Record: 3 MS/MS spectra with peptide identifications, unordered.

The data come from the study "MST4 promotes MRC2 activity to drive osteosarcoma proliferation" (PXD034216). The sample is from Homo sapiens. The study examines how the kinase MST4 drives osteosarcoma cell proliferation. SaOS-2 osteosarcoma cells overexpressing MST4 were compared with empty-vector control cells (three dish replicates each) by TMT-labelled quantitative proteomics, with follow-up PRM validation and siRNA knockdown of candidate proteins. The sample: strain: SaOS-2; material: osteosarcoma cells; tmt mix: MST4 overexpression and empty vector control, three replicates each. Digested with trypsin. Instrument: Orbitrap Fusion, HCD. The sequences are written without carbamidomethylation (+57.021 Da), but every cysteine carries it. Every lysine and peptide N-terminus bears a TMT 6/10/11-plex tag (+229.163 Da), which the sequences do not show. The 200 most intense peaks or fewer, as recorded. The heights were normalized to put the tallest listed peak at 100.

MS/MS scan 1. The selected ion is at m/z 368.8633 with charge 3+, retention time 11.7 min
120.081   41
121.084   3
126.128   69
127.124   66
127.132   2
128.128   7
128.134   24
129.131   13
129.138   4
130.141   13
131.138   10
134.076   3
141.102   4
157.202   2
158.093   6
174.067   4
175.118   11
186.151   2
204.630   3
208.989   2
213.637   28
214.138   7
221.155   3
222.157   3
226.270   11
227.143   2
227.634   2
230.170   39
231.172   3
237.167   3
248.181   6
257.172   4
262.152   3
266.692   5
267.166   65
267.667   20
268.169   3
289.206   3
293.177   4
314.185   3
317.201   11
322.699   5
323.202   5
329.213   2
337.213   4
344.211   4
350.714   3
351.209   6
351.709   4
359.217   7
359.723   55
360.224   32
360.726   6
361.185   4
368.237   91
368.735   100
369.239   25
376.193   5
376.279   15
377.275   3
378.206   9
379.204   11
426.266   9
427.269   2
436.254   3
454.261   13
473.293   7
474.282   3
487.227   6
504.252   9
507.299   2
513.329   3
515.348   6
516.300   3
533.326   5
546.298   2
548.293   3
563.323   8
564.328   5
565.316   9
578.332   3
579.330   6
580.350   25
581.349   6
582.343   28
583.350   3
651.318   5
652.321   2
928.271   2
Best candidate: SHFQNSR
Chance of being right: 99%
Peak assignments:
imm(F): 120.081
imm(F) isotope: 121.084
tag reporter: 126.128
tag reporter: 127.124
tag reporter: 127.132
tag reporter: 128.128
tag reporter: 128.134
tag reporter: 129.131
tag reporter: 129.138
tag reporter: 130.141
tag reporter: 131.138
y_1-NH3: 158.093
y_1: 175.118
b_2++: 227.634
tag ion: 230.170
tag ion isotope: 231.172
y_2: 262.152
a_1: 289.206
b_1: 317.201
y_3: 376.193
a_2: 426.266
a_2 isotope: 427.269
b_2-H2O: 436.254
b_2: 454.261
y_4-NH3: 487.227
y_4: 504.252
y_5: 651.318
y_5 isotope: 652.321

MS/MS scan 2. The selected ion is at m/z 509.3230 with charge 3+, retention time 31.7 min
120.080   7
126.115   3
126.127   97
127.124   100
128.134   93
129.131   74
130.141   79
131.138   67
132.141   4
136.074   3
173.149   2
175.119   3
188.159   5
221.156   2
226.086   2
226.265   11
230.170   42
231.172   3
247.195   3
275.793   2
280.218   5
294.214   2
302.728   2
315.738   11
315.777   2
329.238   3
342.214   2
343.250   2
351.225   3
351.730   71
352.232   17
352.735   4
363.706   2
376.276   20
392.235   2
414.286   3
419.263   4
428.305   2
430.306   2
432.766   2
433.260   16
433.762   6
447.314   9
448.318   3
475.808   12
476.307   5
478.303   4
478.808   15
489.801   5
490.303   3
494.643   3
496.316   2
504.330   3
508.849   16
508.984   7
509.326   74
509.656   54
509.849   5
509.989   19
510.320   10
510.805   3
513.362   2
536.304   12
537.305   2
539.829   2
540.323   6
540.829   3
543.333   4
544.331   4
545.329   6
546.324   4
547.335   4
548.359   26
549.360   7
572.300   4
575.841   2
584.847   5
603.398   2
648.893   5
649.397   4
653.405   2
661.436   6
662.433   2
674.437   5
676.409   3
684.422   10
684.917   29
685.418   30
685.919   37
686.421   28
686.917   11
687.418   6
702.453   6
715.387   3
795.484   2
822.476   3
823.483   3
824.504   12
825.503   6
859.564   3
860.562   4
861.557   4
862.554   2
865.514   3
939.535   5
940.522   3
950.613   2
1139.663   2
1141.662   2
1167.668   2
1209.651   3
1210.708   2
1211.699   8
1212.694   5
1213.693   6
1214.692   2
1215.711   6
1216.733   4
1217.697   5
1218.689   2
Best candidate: KDYITAK
Chance of being right: 98%
Peak assignments:
tag reporter: 126.115
tag reporter: 126.127
tag reporter: 127.124
tag reporter: 128.134
tag reporter: 129.131
tag reporter: 130.141
tag reporter: 131.138
tag reporter isotope: 132.141
imm(Y): 136.074
tag ion: 230.170
tag ion isotope: 231.172
b_1++: 294.214
b_2++: 351.730
b_2++ isotope: 352.232
b_2++ 2nd isotope: 352.735
y_1: 376.276
b_3++: 433.260
b_3++ isotope: 433.762
y_2: 447.314
y_2 isotope: 448.318
b_4++: 489.801
b_4++ isotope: 490.303
b_5++: 540.323
b_5++ isotope: 540.829
y_3: 548.359
y_3 isotope: 549.360
b_6++: 575.841
y_4: 661.436
b_2-NH3: 685.418
b_2: 702.453
y_5: 824.504
y_5 isotope: 825.503
b_3: 865.514
y_6: 939.535

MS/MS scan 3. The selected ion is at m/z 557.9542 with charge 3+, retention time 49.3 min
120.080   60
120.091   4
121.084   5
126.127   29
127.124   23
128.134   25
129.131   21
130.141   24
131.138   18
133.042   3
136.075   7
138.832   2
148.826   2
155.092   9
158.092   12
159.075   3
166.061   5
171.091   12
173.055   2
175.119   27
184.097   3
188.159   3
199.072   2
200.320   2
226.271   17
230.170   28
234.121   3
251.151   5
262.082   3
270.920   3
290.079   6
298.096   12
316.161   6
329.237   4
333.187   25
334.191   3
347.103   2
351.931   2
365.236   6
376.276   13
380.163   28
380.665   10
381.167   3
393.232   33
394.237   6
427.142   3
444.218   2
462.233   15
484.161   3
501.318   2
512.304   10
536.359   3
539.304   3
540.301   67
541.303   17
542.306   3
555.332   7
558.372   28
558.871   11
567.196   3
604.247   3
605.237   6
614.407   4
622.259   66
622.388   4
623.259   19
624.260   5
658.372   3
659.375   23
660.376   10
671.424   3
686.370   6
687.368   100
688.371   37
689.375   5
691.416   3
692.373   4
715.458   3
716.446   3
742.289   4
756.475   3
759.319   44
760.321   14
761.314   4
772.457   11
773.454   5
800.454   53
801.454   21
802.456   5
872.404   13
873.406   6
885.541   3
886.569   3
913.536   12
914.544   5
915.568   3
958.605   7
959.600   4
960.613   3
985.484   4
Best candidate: YFFLIHCEGTR
Chance of being right: 99%
Peak assignments:
imm(F): 120.080
imm(F) isotope: 121.084
tag reporter: 126.127
tag reporter: 127.124
tag reporter: 128.134
tag reporter: 129.131
tag reporter: 130.141
tag reporter: 131.138
imm(C(cam)): 133.042
imm(Y): 136.075
y_1-NH3: 158.092
GT internal: 159.075
y_1: 175.119
tag ion: 230.170
IH internal: 251.151
CE internal: 290.079
HC internal: 298.096
y_3-NH3: 316.161
y_3: 333.187
y_3 isotope: 334.191
CEG internal: 347.103
a_1: 365.236
y_6++: 380.163
y_6++ isotope: 380.665
y_6++ 2nd isotope: 381.167
b_1: 393.232
b_1 isotope: 394.237
HCE internal: 427.142
y_4-H2O: 444.218
y_4: 462.233
HCEG internal: 484.161
a_2: 512.304
b_2: 540.301
b_2 isotope: 541.303
b_2 2nd isotope: 542.306
y_5-H2O: 604.247
y_5-NH3: 605.237
y_5: 622.259
y_5 isotope: 623.259
y_5 2nd isotope: 624.260
a_3: 659.375
a_3 isotope: 660.376
b_3: 687.368
b_3 isotope: 688.371
b_3 2nd isotope: 689.375
y_6-NH3: 742.289
y_6: 759.319
y_6 isotope: 760.321
a_4: 772.457
a_4 isotope: 773.454
b_4: 800.454
b_4 isotope: 801.454
b_4 2nd isotope: 802.456
y_7: 872.404
y_7 isotope: 873.406
a_5: 885.541
b_5: 913.536
b_5 isotope: 914.544
y_8: 985.484